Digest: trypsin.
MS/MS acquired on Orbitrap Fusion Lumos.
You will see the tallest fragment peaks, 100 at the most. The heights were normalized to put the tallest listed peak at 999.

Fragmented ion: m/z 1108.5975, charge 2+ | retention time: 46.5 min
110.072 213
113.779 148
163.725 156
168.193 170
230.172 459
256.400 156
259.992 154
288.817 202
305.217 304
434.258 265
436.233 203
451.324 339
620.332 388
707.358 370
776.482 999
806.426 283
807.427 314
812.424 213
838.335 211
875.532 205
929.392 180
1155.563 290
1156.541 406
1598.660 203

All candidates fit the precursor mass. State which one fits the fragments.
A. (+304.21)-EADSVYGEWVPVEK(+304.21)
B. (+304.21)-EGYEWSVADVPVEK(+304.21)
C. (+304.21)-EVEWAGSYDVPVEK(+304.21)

A fits best. b and y ions matched to peaks: 7 for A, 4 for B and 3 for C.

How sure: almost certain
Interpreted peaks: [(776.482, "y4"), (620.332, "b3"), (707.358, "b4"), (451.324, "y1"), (305.217, "tag ion"), (1155.563, "b8"), (806.426, "b5"), (434.258, "b1")]